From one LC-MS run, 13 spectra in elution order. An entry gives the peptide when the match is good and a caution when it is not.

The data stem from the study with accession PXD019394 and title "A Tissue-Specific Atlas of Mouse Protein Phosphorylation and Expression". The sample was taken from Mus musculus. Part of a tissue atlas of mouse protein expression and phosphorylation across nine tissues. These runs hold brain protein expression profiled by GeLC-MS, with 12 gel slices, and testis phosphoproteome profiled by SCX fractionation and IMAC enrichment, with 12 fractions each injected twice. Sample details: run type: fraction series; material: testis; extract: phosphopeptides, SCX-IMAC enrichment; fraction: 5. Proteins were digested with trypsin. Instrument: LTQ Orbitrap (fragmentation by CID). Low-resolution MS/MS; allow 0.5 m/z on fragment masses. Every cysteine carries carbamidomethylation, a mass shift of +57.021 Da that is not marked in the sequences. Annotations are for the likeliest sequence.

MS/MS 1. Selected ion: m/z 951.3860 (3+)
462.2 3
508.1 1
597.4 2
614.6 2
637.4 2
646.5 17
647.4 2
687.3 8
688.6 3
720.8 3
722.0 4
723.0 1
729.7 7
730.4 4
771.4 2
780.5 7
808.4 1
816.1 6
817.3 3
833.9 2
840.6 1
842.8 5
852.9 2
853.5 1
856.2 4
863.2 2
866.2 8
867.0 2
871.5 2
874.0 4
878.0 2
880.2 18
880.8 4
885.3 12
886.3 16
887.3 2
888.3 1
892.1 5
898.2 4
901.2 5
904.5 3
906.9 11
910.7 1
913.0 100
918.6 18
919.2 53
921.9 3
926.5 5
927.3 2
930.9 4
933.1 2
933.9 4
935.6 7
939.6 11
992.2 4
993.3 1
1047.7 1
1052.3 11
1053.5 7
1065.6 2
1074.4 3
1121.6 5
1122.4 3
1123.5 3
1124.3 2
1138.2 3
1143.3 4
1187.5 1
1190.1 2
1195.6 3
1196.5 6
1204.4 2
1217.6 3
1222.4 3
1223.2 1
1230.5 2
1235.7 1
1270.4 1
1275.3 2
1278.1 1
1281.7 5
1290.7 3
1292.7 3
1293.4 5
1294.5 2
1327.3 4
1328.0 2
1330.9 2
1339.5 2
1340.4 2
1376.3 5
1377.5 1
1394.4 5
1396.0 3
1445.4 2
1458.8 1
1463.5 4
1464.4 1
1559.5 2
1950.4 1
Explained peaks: 462.2 (y4) | 687.3 (y6 +PQ) | 885.3 (y8 +PT) | 1052.3 (y9 +S(ph)) | 646.5 (y12++ +PAA) | 729.7 (y13++ +S(ph)) | 1559.5 (y14 +T) | 866.2 (y16++ +TA) | 930.9 (y17++ +E) | 1143.3 (y20++ +S(ph)EE) | 863.2 (b8) | 992.2 (b9 +E) | 1222.4 (b11 +ET) | 1293.4 (b12 +A) | 1394.4 (b13 +T) | 1339.5 (b25++) | 1204.4 (b11-H2O) | 1463.5 (b14-H3PO4) | 856.2 (b16-H2O++) | 1074.4 (b20-H2O++) | 1290.7 (b25-H3PO4++) | 919.2 (parent-H3PO4+++) | 993.3 (b9 isotope) | 1053.5 (y9 isotope) | 1294.5 (b12 isotope) | 1464.4 (b14-H3PO4 isotope)
First choice: AKPAAQS(ph)EEETATS(ph)PAAS(ph)PTPQSAER
Match confidence: high
Chemical formula: C107H177N32O53P3 | Intensity explained: 33% | Taxon: Mus musculus

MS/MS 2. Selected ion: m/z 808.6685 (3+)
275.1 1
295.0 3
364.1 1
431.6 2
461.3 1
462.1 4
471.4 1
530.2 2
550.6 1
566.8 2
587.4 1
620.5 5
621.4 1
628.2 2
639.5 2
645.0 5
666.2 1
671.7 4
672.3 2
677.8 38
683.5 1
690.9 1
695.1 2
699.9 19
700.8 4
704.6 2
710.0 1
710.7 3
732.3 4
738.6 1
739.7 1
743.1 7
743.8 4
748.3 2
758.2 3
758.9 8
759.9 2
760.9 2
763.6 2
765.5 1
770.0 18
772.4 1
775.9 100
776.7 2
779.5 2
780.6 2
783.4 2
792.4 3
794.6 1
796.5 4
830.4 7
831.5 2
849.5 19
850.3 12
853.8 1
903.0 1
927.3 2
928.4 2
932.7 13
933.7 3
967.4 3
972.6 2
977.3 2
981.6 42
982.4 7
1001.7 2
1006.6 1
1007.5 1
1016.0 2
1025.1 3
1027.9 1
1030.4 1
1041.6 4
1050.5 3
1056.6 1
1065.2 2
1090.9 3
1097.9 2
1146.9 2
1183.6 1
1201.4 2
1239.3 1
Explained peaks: 830.4 (y7) | 671.7 (y12++) | 699.9 (y13++ +G) | 849.5 (y16++ +PSD) | 981.6 (y18++ +PS(ph)) | 295.0 (b2 +MY) | 462.1 (b3 +S(ph)) | 1025.1 (b8) | 1016.0 (y19-H3PO4++) | 677.8 (y19-H3PO4+++) | 758.9 (y20-H2O+++) | 628.2 (b5-H3PO4) | 932.7 (y18-H3PO4++ or y17++) | 775.9 (parent-H3PO4+++) | 831.5 (y7 isotope)
First choice: MYS(ph)PS(ph)PSDGPASQQPLPNHPR at M+1
Match confidence: high
Chemical formula: C97H149N29O38P2S | Intensity explained: 61% | Taxon: Mus musculus

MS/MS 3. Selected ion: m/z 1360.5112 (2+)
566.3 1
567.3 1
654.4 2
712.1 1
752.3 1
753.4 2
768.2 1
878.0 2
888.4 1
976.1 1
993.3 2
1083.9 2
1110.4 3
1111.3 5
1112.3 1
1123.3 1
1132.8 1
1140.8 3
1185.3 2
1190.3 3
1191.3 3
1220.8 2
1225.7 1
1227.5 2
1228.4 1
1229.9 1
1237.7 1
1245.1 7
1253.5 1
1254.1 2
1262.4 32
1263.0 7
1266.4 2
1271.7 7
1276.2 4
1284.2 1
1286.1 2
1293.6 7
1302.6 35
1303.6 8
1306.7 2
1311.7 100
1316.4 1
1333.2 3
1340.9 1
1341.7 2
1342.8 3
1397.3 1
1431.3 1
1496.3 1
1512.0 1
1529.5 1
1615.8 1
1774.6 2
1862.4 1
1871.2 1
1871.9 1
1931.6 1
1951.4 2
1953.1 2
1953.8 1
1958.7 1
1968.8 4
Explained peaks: 1190.3 (y10) | 1254.1 (y21++) | 1140.8 (y20-H3PO4++) | 1245.1 (y21-H2O++) | 654.4 (b6-H3PO4) | 1266.4 (b11-NH3) | 1316.4 (b12-H3PO4)
First choice: VIENT(ph)DGSEEEMDARDS(ph)DFNGTK at M+1
Match confidence: low
Could also be: VIENTDGS(ph)EEEMDARDS(ph)DFNGTK at M+1 [very low]; VIENT(ph)DGSEEEMDARDSDFNGT(ph)K at M+1 [very low]; VIENT(ph)DGS(ph)EEEMDARDSDFNGTK at M+1 [very low]

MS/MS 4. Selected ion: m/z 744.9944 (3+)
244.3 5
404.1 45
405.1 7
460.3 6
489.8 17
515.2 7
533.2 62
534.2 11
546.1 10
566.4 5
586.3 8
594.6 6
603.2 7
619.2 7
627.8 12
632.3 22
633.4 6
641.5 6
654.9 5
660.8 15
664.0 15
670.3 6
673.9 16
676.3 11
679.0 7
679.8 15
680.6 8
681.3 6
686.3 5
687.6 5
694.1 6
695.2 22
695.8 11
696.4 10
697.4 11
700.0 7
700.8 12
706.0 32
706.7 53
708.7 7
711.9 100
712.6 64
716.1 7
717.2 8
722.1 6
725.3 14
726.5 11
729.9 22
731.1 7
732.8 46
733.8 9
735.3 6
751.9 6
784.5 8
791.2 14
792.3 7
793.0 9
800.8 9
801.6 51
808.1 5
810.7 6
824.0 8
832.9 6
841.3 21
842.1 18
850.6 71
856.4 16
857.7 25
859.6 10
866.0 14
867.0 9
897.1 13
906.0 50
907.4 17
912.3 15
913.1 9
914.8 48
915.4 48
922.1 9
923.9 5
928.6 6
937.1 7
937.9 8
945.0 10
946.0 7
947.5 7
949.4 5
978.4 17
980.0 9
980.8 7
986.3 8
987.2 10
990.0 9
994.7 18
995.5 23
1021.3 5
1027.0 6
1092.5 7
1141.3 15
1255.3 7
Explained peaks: 244.3 (y2 +PK) | 404.1 (y3 +C) | 533.2 (y4 +E) | 632.3 (y5 +V) | 912.3 (y7 +S(ph)L) | 627.8 (y10++ +LND) | 791.2 (y14++) | 907.4 (b9) | 978.4 (b10 +A) | 489.8 (b10++) | 603.2 (b12++ +LN) | 660.8 (b13++ +D) | 800.8 (b15++ +S(ph)L) | 850.6 (b16++ +V) | 914.8 (b17++ +E) | 515.2 (y4-H2O) | 937.9 (y17-H2O++) | 695.8 (b14-H3PO4++) | 751.9 (b15-H3PO4++) | 801.6 (b16-H3PO4++) | 866.0 (b17-H3PO4++) | 906.0 (b17-H2O++) | 994.7 (b19-H3PO4++ or b18++) | 711.9 (parent-H3PO4+++) | 534.2 (y4 isotope) | 633.4 (y5 isotope) | 913.1 (y7 isotope)
First choice: ATS(ph)PKSPSAALNDS(ph)LVECPK at M+1
Match confidence: low
Could also be: ATSPKS(ph)PSAALNDS(ph)LVECPK at M+1 [very low]; AT(ph)SPKSPSAALNDS(ph)LVECPK at M+1 [very low]
Taxon: Mus musculus

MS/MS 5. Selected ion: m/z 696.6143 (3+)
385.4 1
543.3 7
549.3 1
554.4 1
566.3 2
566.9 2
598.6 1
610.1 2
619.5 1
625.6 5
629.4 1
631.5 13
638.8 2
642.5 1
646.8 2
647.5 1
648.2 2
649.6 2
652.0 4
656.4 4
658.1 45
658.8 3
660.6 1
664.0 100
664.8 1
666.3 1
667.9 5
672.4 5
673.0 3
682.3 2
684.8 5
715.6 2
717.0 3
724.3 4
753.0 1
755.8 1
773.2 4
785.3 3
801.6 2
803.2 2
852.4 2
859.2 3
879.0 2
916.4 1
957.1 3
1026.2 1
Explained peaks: 543.3 (y5) | 656.4 (y6 +L) | 785.3 (y7 +E) | 672.4 (y12++) | 957.1 (b7) | 773.2 (b12++) | 859.2 (b7-H3PO4) | 667.9 (b11-H3PO4++) | 724.3 (b12-H3PO4++) | 803.2 (b14-H3PO4++) | 664.0 (parent-H3PO4+++)
First choice: S(ph)RSS(ph)S(ph)PDSKMELGTPLR
Match confidence: very low
Could also be: S(ph)RS(ph)SS(ph)PDSKMELGTPLR [very low]; SRS(ph)S(ph)S(ph)PDSKMELGTPLR [very low]
Taxon: Mus musculus

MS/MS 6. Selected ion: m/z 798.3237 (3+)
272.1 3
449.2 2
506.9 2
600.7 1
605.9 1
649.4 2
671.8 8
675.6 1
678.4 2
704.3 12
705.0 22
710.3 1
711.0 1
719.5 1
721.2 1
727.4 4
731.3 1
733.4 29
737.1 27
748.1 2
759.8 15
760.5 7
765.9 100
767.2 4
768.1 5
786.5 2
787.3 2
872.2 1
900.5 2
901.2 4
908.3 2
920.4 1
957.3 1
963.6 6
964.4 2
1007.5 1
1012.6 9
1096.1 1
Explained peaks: 272.1 (y2 +PR) | 449.2 (y7++) | 506.9 (y8++ +D) | 649.4 (y11++ +GID) | 768.1 (y14-H3PO4++) | 733.4 (a6) | 737.1 (y19-NH3+++ or y19-H2O+++) | 765.9 (parent-H3PO4+++)
First choice: S(ph)PSEIS(ph)VHVGIDDTSRNS(ph)PR
Match confidence: low
Could also be: S(ph)PSEIS(ph)VHVGIDDTS(ph)RNSPR [very low]; S(ph)PS(ph)EISVHVGIDDTSRNS(ph)PR [very low]; SPS(ph)EIS(ph)VHVGIDDTSRNS(ph)PR [very low]

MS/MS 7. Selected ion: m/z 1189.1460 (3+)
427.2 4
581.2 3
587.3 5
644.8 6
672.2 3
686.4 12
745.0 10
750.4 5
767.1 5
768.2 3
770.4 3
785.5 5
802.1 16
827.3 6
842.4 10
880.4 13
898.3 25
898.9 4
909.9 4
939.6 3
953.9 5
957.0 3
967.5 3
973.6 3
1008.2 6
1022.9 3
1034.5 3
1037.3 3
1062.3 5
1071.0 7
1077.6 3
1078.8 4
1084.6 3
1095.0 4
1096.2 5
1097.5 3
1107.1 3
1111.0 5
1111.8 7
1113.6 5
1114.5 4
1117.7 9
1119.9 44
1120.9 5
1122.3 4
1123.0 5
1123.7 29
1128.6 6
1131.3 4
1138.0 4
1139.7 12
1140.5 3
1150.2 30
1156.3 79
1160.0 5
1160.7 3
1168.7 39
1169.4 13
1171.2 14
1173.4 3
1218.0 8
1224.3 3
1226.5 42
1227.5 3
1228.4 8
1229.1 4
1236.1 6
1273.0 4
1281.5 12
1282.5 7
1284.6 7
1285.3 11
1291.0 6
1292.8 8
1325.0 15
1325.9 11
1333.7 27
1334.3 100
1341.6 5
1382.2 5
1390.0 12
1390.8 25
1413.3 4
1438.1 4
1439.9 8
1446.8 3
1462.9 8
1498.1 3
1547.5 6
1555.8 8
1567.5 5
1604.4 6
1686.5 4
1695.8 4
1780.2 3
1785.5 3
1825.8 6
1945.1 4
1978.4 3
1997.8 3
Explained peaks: 686.4 (y6) | 842.4 (y8 +GV) | 1173.4 (y11 +SED) | 745.0 (y14++ +AED) | 802.1 (y15++ +N) | 909.9 (y17++ +ES) | 1168.7 (y21++) | 1226.5 (y22++ +D) | 1334.3 (y24++ +SQ) | 672.2 (b6) | 898.3 (b8 +II) | 1113.6 (b10 +SQ) | 1228.4 (b11 +D) | 1695.8 (b31++) | 1281.5 (y23-H2O++) | 1285.3 (y24-H3PO4++) | 1325.0 (y24-H2O++) | 1555.8 (y29-H3PO4++) | 880.4 (b8-H2O) | 967.5 (b9-H2O) | 1119.9 (y21-H3PO4++ or y20++) | 1390.8 (y25++ or b25++) | 1156.3 (parent-H3PO4+++) | 1114.5 (b10 isotope)
First choice: DLQGEEIISQDPS(ph)SS(ph)ESNAEDSEDGVTSHVSR at M+1
Match confidence: very low
Could also be: DLQGEEIISQDPS(ph)S(ph)SESNAEDSEDGVTSHVSR at M+1 [very low]; DLQGEEIISQDPSS(ph)S(ph)ESNAEDSEDGVTSHVSR at M+1 [very low]; DLQGEEIISQDPS(ph)SSES(ph)NAEDSEDGVTSHVSR at M+1 [very low]
Taxon: Mus musculus

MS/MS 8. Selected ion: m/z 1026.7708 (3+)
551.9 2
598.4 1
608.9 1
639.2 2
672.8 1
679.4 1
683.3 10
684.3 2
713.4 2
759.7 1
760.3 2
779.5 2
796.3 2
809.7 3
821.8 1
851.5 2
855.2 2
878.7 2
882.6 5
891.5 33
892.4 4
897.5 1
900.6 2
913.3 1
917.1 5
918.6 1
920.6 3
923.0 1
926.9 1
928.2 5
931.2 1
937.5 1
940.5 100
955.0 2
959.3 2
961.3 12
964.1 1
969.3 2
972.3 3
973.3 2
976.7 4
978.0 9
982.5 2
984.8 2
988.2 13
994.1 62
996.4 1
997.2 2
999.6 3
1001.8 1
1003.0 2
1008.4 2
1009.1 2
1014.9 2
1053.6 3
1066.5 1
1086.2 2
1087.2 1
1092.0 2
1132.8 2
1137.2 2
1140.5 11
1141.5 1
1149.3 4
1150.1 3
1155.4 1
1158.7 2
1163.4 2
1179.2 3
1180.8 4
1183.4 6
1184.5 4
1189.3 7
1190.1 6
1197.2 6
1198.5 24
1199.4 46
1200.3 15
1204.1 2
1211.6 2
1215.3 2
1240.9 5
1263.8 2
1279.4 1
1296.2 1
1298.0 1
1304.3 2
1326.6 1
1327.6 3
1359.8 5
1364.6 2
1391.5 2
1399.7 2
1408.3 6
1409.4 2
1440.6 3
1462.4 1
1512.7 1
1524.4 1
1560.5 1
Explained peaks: 683.3 (y6) | 796.3 (y7 +L) | 1140.5 (y10 +DQT) | 940.5 (y17++) | 1183.4 (y22++) | 1240.9 (y23++ +N(deam)) | 1440.6 (y27++) | 713.4 (b7) | 972.3 (b10 +GSD) | 1199.4 (b12 +NL) | 1198.5 (b23++) | 1008.4 (y9-NH3) | 1149.3 (b23-H3PO4++) | 1359.8 (b27-H3PO4++) | 891.5 (y17-H3PO4++ or y16++) | 994.1 (parent-H3PO4+++) | 684.3 (y6 isotope) | 973.3 (b10 isotope) | 1141.5 (y10 isotope) | 1200.3 (b12 isotope)
First choice: VVGGREN(deam)GSDNLPPS(ph)PGS(ph)GDQTLPDHAPF
Match confidence: high
Chemical formula: C124H190N36O52P2 | Intensity explained: 62% | Taxon: Mus musculus

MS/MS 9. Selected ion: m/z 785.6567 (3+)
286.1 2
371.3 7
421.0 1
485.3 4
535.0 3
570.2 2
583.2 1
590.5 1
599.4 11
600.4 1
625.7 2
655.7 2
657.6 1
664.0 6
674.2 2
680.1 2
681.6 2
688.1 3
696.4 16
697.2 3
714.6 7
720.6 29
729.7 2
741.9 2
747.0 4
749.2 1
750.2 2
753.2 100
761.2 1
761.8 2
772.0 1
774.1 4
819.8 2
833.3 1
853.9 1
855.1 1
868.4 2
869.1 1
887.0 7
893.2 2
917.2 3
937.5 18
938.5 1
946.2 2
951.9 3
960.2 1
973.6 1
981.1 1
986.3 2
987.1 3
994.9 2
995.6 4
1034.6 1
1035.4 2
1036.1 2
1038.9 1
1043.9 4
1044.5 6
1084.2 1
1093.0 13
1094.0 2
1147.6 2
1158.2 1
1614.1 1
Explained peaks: 371.3 (y6++) | 485.3 (y8++ +EV) | 535.0 (y9++ +V) | 599.4 (y10++ +E) | 720.6 (y12++ +EI) | 951.9 (y15++ +S(ph)S(ph)E) | 1035.4 (y16++ +S(ph)) | 1093.0 (y17++ +D) | 819.8 (y14-H3PO4++) | 1043.9 (y17-H3PO4++) | 696.4 (y17-H3PO4+++) | 753.2 (parent-H3PO4+++)
First choice: AVDS(ph)S(ph)S(ph)EEIEVEVPVVDRR
Match confidence: very high
Chemical formula: C88H150N25O44P3 | Intensity explained: 60% | Taxon: Mus musculus

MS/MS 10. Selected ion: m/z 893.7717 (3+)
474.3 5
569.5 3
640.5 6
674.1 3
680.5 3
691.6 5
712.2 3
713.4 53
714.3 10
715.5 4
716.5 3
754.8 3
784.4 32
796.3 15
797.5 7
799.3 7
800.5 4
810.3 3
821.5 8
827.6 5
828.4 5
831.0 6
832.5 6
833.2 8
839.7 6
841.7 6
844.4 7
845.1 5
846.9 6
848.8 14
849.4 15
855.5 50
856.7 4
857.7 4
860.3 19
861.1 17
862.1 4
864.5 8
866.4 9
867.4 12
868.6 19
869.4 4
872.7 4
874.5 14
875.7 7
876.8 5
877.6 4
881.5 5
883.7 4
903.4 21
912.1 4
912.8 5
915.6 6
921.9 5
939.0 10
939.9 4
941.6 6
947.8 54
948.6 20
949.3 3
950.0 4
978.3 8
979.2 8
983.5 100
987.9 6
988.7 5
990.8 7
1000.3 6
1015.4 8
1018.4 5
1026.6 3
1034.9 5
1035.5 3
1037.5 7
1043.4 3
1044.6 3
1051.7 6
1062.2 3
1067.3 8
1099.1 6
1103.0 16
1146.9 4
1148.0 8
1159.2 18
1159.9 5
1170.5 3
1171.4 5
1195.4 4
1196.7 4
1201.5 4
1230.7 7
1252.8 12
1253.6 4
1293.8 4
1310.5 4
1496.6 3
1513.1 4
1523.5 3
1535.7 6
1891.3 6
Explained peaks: 474.3 (y3 +LWR) | 713.4 (y6 +PAA) | 784.4 (y7 +A) | 855.5 (y8 +A) | 796.3 (b9) | 867.4 (b10 +A) | 1035.5 (b12 +PA) | 833.2 (b19++) | 947.8 (b22++ +SAA) | 983.5 (b23++ +A) | 1103.0 (b26++ +PAA) | 1252.8 (b28++ +LW) | 903.4 (b21-H2O++) | 939.0 (b22-H2O++) | 714.3 (y6 isotope)
First choice: SPGEPSAAVAPAAAGCEAASAAAPAALWR at M+1
Match confidence: high
Chemical formula: C115H180N34O38S | Intensity explained: 43% | Taxon: Mus musculus

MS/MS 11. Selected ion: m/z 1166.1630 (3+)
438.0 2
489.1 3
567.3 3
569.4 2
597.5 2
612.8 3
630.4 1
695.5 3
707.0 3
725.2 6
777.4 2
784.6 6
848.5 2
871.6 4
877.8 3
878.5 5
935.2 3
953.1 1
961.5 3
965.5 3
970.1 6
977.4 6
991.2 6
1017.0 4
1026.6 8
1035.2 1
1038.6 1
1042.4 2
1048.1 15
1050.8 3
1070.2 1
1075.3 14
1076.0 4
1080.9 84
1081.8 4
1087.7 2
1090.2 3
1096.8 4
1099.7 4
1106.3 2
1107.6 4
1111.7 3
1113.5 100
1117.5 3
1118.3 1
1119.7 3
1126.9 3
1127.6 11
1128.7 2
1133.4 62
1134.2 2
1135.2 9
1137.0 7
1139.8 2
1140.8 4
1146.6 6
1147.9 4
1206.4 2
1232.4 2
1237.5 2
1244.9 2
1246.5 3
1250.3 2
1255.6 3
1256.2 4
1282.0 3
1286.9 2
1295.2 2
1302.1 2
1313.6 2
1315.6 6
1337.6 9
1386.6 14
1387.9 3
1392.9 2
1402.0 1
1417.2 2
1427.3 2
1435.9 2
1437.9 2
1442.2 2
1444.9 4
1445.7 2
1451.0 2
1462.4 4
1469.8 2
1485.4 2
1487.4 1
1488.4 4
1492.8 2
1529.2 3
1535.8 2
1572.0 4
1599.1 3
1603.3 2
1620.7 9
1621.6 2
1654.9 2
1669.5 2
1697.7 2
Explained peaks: 489.1 (y4) | 784.6 (y7 +PVV) | 1146.6 (y11) | 878.5 (y16++) | 1026.6 (y18++ +S(ph)E) | 1386.6 (y24++) | 1113.5 (y30+++) | 725.2 (b8) | 1135.2 (b12) | 977.4 (y18-H3PO4++) | 1232.4 (y22-H3PO4++) | 1337.6 (y24-H3PO4++) | 1620.7 (y30-H3PO4++) | 1117.5 (b12-H2O) | 1126.9 (b21-H3PO4++) | 1075.3 (y29-H2O+++ or y10) | 1080.9 (y30-H3PO4+++ or y29+++) | 1133.4 (parent-H3PO4+++) | 1118.3 (b12-H2O isotope)
First choice: SAPPAGDEPLAET(ph)ES(ph)ES(ph)EAELAGFSPVVDVKK
Match confidence: high
Chemical formula: C141H225N34O63P3 | Intensity explained: 60% | Taxon: Mus musculus

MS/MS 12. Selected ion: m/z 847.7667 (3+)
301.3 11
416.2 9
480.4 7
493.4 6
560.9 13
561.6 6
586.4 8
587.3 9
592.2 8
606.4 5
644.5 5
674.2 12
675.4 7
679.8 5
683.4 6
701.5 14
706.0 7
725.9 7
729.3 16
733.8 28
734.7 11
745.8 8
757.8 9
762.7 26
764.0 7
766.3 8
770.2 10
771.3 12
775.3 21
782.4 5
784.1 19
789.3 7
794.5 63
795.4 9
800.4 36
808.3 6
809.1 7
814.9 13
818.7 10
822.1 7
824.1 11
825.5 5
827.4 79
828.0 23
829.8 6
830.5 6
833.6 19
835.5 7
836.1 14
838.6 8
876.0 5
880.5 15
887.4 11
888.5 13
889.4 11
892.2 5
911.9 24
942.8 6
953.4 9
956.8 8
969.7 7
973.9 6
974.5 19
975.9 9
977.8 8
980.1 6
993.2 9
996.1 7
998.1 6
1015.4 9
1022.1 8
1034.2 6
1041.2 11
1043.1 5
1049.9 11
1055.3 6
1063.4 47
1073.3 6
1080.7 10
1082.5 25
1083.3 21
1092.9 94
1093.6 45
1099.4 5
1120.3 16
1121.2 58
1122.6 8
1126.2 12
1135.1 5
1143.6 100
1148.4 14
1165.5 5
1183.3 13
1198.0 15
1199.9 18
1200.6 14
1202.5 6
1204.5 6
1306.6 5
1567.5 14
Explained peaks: 301.3 (y3 +PGK) | 416.2 (y4 +D) | 586.4 (y6 +GL) | 701.5 (y7 +D) | 887.4 (y8 +W) | 974.5 (y9 +S) | 679.8 (y13++) | 757.8 (y14++ +R) | 814.9 (y15++ +N) | 880.5 (y16++ +M) | 1092.9 (y20++) | 729.3 (y20+++) | 1143.6 (y21++ +T) | 1200.6 (y22++ +L) | 800.4 (y22+++) | 782.4 (b7) | 828.0 (b15++) | 1063.4 (b19++) | 1121.2 (b20++ +D) | 1198.0 (b22++ +PG) | 794.5 (y22-H2O+++) | 911.9 (b16-H2O++) | 998.1 (b18-H2O++)
First choice: (carb)-VLTPTQVMNRPSSISWDGLDPGK
Match confidence: moderate

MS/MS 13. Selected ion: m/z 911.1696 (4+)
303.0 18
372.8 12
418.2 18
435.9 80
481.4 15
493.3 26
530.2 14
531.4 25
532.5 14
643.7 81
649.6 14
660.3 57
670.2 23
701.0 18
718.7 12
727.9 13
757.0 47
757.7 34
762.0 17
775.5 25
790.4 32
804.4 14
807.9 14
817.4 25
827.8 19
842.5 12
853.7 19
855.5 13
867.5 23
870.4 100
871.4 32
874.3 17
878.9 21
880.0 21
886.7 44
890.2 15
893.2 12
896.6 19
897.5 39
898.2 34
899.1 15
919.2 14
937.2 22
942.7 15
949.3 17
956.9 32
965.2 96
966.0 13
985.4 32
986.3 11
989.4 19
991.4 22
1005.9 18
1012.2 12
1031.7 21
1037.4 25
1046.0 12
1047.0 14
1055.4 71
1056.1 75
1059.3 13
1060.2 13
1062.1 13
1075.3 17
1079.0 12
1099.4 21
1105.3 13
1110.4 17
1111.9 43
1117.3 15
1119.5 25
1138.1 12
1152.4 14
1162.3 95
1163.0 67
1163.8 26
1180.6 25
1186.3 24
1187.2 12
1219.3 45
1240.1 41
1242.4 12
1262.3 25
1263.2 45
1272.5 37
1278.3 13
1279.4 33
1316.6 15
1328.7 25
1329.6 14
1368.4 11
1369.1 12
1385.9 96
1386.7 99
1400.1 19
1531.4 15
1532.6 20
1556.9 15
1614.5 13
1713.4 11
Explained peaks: 303.0 (y2 +QR) | 418.2 (y3 +D) | 531.4 (y4 +L) | 660.3 (y5 +E) | 870.4 (y7 +PL) | 435.9 (y7++) | 985.4 (y8 +D) | 493.3 (y8++) | 965.2 (y16++) | 643.7 (y16+++) | 1055.4 (y17++ +T(ph)) | 1111.9 (y18++ +I) | 1163.0 (y19++ +T) | 775.5 (y19+++) | 1219.3 (y20++ +I) | 991.4 (y25+++) | 670.2 (b5) | 817.4 (b6 +F) | 989.4 (b8 +TA) | 1117.3 (b9 +Q) | 1328.7 (b22++) | 1099.4 (b9-H2O) | 1385.9 (b24-H3PO4++ or b23++) | 886.7 (parent-H3PO4++++) | 871.4 (y7 isotope) | 986.3 (y8 isotope)
First choice: YFDDEFTAQSITIT(ph)PPDRYDSLDPLELDQR at M+1
Match confidence: high
Could also be: YFDDEFTAQSITITPPDRY(ph)DSLDPLELDQR at M+1 [very low]
Chemical formula: C158H235N38O59P | Intensity explained: 41% | Taxon: Mus musculus